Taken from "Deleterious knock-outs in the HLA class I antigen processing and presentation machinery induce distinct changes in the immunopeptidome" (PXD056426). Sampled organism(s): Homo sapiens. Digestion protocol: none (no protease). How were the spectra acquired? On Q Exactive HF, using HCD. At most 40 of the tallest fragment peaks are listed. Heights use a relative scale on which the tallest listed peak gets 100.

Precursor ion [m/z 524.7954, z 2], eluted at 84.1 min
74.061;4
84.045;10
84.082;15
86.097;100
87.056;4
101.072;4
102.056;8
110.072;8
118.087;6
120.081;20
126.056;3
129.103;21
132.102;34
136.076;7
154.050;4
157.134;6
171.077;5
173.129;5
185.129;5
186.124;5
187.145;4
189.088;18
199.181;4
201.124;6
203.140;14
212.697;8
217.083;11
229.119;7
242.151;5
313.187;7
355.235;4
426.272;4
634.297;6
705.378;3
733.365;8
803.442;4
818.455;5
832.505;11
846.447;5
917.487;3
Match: SENFRVIAL
Reliability: 99%
Monoisotopic mass: 1047.5713 Da
Precursor mass error: +4.7 ppm
Explained intensity: 63%
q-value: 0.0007
From protein: von Willebrand factor A domain-containing protein 8 (VWA8, A3KMH1)
Protein positions: 233-241
What each peak is:
m/z 132.10: y1
m/z 203.14: y2
m/z 832.51: y7
m/z 217.08: b2
m/z 634.30: b5
m/z 733.37: b6
m/z 846.45: b7
m/z 917.49: b8
m/z 185.13: y2-H2O
m/z 189.09: a2
m/z 818.46: a7
m/z 84.05: Imm-E-H2O
m/z 86.10: Imm-L/I
m/z 87.06: Imm-N
m/z 102.06: Imm-E
m/z 120.08: Imm-F